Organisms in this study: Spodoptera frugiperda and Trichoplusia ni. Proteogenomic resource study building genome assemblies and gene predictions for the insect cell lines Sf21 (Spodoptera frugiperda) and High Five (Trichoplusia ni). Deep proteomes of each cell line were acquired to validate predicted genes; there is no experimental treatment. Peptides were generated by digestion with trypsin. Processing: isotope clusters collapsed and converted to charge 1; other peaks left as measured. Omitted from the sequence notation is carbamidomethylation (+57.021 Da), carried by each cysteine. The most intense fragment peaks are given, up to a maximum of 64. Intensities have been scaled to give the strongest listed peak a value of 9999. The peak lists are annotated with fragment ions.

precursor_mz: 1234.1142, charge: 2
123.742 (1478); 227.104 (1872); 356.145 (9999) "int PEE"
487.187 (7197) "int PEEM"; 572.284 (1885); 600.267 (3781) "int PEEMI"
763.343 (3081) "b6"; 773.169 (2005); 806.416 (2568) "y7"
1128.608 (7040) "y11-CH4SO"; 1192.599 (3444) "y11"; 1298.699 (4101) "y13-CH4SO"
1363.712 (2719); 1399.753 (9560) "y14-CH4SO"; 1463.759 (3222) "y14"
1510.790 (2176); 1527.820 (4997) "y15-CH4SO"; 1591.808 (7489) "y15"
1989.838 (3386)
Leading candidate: IYPEEMIQTGISAIDVM(+15.99)NSIAR
Estimated confidence: low, 60%
Runners-up: other - low, 40%